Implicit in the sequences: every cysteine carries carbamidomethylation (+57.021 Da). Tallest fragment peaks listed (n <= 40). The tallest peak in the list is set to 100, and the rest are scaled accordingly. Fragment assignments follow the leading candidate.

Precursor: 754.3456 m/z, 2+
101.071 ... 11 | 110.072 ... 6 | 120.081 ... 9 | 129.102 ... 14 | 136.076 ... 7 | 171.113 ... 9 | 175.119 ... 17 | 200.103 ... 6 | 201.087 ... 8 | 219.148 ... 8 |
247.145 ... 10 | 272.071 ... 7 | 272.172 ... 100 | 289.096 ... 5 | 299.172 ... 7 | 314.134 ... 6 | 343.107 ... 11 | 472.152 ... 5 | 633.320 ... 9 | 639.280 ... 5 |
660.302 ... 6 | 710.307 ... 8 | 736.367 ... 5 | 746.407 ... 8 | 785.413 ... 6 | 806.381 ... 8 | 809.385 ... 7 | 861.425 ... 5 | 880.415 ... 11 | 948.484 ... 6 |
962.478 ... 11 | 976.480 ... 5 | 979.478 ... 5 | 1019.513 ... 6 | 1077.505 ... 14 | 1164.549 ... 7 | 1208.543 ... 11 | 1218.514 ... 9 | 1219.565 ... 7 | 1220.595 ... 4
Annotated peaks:
y1 175.119
y2 272.172
y7 785.413
y8 948.484
y9 1019.513
b2 289.096
b2-NH3 272.071
b3-NH3 343.107
b4-NH3 472.152
b11-H2O 1218.514
a1 101.071
int. AE 201.087
immonium Y 136.076
Potential peptides:
1. QCAEAYDVLADPR (0.99)
Mods: only the fixed ones
Formula: C63H98N18O23S
Calculated monoisotopic mass: 1506.6773 Da
Intensity explained: 48%
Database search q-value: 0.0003
Source protein: DnaJ homolog subfamily B member 13 (DPMN_045774, A0A9D4D5I5)
Protein positions: 48-60
Measured neutral mass: 1506.677 Da
Probably co-isolated: VAQMDTDLSIEER [z=2] - b2 171.113, b3 299.172, y5 633.320, y6 746.407, y7 861.425, y8 962.478, y9 1077.505, y10 1208.543

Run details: The sample was taken from Dreissena rostriformis bugensis. Sample conditions: material: digestive gland. The peptides come from proteins digested with trypsin. Spectra from Q Exactive HF-X.